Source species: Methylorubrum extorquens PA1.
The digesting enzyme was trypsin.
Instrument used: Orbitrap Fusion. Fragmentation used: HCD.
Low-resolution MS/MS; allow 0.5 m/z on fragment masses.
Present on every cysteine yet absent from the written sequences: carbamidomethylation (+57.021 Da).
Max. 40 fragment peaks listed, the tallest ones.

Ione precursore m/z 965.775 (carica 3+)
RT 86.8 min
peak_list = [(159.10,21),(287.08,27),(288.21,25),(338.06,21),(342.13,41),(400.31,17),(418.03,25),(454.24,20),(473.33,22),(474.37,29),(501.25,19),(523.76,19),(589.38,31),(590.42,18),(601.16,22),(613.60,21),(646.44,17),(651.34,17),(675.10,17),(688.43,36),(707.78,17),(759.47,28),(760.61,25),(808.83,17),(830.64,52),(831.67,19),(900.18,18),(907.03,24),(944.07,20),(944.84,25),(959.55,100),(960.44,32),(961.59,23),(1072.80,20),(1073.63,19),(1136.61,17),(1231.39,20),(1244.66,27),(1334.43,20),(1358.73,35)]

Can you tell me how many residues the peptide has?
Peptide length = 27 residues.

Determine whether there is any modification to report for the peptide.
No modification to report.

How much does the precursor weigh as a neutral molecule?
From (m/z − 1.00728) × 3 we get 2894.303 Da.

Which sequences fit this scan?
1. TGAGMMDCKGALNETNGDLEAAVDWLR, 0.99

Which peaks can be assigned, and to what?
287.08 (b4), 288.21 (y2), 400.31 (b5-H2O), 474.37 (y3), 589.38 (y4), 688.43 (y5), 759.47 (y6), 830.64 (y7), 831.67 (y7+i), 944.07 (y17(2+)), 959.55 (y8), 960.44 (y8+i), 1072.80 (y9), 1244.66 (y11), 1358.73 (y12)

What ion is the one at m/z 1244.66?
Ion y11 is the peak at m/z 1244.66: the last 11 residues (GDLEAAVDWLR), charge 1+.